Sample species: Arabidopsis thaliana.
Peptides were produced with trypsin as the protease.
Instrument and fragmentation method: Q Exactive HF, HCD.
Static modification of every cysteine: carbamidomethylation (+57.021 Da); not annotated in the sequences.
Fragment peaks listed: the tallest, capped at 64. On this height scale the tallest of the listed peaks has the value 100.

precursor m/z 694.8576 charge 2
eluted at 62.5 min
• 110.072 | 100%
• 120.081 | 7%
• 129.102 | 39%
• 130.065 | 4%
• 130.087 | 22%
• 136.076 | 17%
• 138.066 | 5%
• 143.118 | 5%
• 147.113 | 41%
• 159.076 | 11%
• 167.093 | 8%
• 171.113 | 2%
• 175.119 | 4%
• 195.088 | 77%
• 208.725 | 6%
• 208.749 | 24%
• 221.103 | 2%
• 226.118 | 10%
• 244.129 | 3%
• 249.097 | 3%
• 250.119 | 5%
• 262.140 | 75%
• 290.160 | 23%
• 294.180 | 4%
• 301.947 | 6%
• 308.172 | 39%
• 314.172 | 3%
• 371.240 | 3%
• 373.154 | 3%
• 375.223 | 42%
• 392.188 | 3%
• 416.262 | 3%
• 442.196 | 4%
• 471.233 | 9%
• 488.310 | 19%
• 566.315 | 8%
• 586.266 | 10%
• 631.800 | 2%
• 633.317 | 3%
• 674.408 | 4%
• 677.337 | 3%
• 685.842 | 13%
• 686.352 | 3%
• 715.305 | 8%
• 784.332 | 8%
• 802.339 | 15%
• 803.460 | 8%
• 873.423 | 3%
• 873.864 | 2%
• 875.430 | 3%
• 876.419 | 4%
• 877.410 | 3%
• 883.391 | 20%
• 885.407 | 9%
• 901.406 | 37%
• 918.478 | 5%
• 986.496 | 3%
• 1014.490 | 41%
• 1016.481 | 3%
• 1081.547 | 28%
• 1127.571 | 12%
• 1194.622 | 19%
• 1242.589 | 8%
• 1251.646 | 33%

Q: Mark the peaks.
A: 147.113 [y1] | 262.140 [y2] | 375.223 [y3] | 488.310 [y4] | 674.408 [y6] | 803.460 [y7] | 918.478 [y8] | 1081.547 [y9] | 1194.622 [y10] | 1251.646 [y11] | 195.088 [b2] | 308.172 [b3] | 471.233 [b4] | 586.266 [b5] | 715.305 [b6] | 802.339 [b7] | 901.406 [b8] | 1014.490 [b9] | 1127.571 [b10] | 1242.589 [b11] | 129.102 [y1-H2O] | 130.087 [y1-NH3] | 244.129 [y2-H2O] | 290.160 [b3-H2O] | 784.332 [b7-H2O] | 883.391 [b8-H2O] | 442.196 [b8-H2O++] | 167.093 [a2] | 986.496 [a9] | 686.352 [precursor-NH3++] | 143.118 [int GI-CO] | 171.113 [int GI] | 110.072 [immonium H] | 136.076 [immonium Y]

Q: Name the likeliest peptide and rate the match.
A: HGIYDESVIIDK
Estimated confidence: 0.99
Next best: nothing close

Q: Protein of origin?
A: Putative pectinesterase/pectinesterase inhibitor 45 (PME45, Q9SMY6), residues 331 to 342; number of other genes with the same peptide: 3.

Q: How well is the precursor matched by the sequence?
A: Error in ppm: +1.7 (calculated m/z 694.8564).